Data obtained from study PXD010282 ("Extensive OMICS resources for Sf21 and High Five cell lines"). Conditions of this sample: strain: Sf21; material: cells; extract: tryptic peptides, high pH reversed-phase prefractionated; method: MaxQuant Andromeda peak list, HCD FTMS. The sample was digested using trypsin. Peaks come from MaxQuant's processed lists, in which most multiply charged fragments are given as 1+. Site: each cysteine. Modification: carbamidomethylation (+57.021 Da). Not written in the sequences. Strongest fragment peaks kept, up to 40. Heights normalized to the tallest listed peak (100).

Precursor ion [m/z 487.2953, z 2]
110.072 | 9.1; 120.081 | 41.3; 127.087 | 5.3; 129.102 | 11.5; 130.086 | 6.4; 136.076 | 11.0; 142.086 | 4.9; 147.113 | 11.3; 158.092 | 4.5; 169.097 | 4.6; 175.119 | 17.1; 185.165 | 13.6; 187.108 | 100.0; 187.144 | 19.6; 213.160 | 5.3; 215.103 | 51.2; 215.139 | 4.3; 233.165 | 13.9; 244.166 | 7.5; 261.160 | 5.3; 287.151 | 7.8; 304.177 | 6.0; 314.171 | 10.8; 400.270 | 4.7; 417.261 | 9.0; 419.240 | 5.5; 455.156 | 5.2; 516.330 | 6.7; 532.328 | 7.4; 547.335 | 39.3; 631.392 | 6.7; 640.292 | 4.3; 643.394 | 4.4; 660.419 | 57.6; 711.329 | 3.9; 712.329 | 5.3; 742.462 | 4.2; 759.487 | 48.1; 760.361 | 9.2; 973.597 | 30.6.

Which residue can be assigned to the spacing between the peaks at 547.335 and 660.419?
Gap 113.084: leucine or isoleucine (L/I), residue mass 113.084.

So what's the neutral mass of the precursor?
Mass (neutral) 972.576 Da, computed as (m/z − 1.00728) × 2.

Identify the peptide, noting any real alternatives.
1. DVVLFRPK (99%)

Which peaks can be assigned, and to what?
120.08 is immonium F | 129.10 is y_1-H2O | 130.09 is y_1-NH3 | 147.11 is y_1 | 185.17 is int VL-CO | 187.11 is a_2 | 213.16 is int VL | 215.10 is b_2 | 233.17 is int LF-CO | 244.17 is y_2 | 261.16 is int LF | 304.18 is int FR | 314.17 is b_3 | 400.27 is y_3 | 417.26 is int LFR | 516.33 is int VLFR | 547.34 is y_4 | 643.39 is y_5-NH3 | 660.42 is y_5 | 742.46 is y_6-NH3 | 759.49 is y_6

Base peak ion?
m/z 187.108 is a_2: the first 2 residues (DV), charge 1+, minus CO.